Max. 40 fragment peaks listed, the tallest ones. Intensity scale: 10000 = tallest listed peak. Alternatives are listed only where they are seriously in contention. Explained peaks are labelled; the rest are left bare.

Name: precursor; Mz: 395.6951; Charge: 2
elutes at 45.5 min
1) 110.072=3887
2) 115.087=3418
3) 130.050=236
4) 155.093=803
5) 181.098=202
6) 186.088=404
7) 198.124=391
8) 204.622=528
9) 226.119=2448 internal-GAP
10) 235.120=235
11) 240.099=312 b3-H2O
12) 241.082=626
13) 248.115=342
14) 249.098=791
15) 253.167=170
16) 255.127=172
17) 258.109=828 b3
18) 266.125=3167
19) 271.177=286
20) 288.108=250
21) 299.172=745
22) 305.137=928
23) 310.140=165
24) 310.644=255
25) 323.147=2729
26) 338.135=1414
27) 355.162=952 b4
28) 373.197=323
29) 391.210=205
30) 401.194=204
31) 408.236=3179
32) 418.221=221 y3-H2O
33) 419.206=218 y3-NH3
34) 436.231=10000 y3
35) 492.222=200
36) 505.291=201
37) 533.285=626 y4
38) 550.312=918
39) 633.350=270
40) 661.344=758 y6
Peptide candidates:
1) EGAPNFR (70%)
Measured neutral mass: 789.376 Da

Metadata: Digest: trypsin. Tandem mass spectra were obtained by HCD.